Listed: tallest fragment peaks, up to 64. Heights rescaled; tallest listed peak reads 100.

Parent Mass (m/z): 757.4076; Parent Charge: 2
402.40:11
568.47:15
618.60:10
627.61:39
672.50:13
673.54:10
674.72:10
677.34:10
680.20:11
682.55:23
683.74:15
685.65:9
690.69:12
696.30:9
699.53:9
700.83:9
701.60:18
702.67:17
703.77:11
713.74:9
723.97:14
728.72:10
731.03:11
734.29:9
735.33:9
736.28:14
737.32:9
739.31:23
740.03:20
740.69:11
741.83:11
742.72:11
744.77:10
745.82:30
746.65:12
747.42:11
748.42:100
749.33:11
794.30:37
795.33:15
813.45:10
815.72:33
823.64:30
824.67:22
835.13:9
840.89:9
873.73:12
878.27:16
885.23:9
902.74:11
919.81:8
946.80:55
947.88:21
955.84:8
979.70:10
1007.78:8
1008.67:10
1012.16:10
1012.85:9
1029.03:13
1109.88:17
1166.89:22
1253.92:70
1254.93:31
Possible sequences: {"FLSGYMNSLVAALK": "99%"}
Modified residues: none
Formula: C70H112N16O19S
Error: -0.3 ppm
Share of listed intensity explained: 37%
Bond coverage: 7 of 13
Precursor neutral mass: 1512.801 Da
Order not fixed by the main ion series: F1-L2, S8-V10, A11-K14
Assignments: 402.40: y(4); 568.47: b(5); 627.61: y(12)^2+; 699.53: b(6); 701.60: y(7); 748.42: prec-H2O^2+; 815.72: y(8); 946.80: y(9); 947.88: y(9) 13C; 1109.88: y(10); 1166.89: y(11); 1253.92: y(12)

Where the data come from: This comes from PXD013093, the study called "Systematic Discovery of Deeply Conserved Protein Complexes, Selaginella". Material from Selaginella moellendorffii was analysed. Sample conditions: run type: fraction series; material: green tissue; extract: native protein extract, size exclusion chromatography; fraction: SEC fraction 23. The sample was digested using trypsin. Measurements were performed with Orbitrap Fusion Lumos as the instrument. The fragment scans are low resolution (about ±0.5 m/z).